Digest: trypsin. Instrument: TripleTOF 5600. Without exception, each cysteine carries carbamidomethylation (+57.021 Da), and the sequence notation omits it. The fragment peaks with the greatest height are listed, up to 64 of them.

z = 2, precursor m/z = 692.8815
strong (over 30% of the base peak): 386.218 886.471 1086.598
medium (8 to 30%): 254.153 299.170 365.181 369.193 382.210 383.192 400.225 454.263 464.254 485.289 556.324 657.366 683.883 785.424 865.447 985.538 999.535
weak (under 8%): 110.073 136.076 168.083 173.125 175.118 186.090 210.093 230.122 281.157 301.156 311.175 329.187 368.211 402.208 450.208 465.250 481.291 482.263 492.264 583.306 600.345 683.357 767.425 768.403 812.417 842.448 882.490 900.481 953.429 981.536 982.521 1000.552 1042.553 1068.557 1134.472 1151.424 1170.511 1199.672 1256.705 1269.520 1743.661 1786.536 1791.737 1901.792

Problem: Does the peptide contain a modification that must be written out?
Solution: Nope.

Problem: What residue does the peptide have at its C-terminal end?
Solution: R, that is, arginine.

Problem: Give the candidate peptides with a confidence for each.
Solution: QGITVTQTAVPGGR
Match confidence: 0.99

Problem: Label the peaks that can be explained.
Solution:
mz,ion
175.118,y1
186.090,b2
281.157,b3-H2O
299.170,b3
329.187,y7++
369.193,y4-NH3
382.210,b4-H2O
383.192,b4-NH3
386.218,y4
400.225,b4
482.263,b5-NH3
485.289,y5
556.324,y6
583.306,b6-NH3
600.345,b6
657.366,y7
683.883,prec-H2O++
767.425,y8-H2O
768.403,y8-NH3
785.424,y8
812.417,b8-NH3
886.471,y9
900.481,b9
981.536,b10-H2O
982.521,b10-NH3
985.538,y10
999.535,b10
1086.598,y11
1199.672,y12
1256.705,y13

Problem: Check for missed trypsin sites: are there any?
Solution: Count: 0.

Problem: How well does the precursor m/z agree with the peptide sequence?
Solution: Calculated m/z: 692.8808; error: +1.0 ppm.

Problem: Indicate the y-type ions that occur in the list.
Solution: y1, y4, y5, y6, y7, y8, y9, y10, y11, y12 and y13.

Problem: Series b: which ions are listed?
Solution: b2, b3, b4, b6, b9 and b10.